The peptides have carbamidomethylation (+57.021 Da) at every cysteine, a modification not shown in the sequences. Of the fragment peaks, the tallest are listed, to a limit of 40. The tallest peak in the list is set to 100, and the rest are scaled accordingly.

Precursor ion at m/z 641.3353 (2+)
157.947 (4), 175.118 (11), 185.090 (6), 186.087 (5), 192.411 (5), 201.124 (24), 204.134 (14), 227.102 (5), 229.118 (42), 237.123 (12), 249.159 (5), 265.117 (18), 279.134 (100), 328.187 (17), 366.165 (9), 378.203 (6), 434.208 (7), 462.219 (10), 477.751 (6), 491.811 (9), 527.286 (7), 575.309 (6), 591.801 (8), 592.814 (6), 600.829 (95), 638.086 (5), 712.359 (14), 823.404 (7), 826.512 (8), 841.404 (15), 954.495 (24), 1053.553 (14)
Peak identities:
201.124	a(2)
204.134	y(2)
229.118	b(2)
328.187	b(3)
462.219	y(4)
477.751	y(8) 2+
527.286	y(9) 2+
575.309	y(5)
591.801	y(10) 2+
712.359	y(6)
823.404	y(7)-H2O
841.404	y(7)
954.495	y(8)
1053.553	y(9)
Top hit: VEVLEHIEEGK 99%
Monoisotopic mass: 1280.6612 Da | Error: -4.0 ppm | Matched intensity: 40% | Protein match: S-adenosylmethionine:tRNA ribosyltransferase-isomerase (queA, O67043) | Protein positions: 114-124

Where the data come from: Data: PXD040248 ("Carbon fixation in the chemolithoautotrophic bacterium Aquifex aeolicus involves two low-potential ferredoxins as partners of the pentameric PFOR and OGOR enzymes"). Species sampled: Aquifex aeolicus. Sample conditions: strain: VF5; material: cells; medium: SME mineral medium with thiosulfate under H2/CO2; time: late exponential phase; extract: total protein extract (5% SDS), S-Trap digestion. Protease: trypsin. Instrument = Q Exactive; fragmentation = HCD.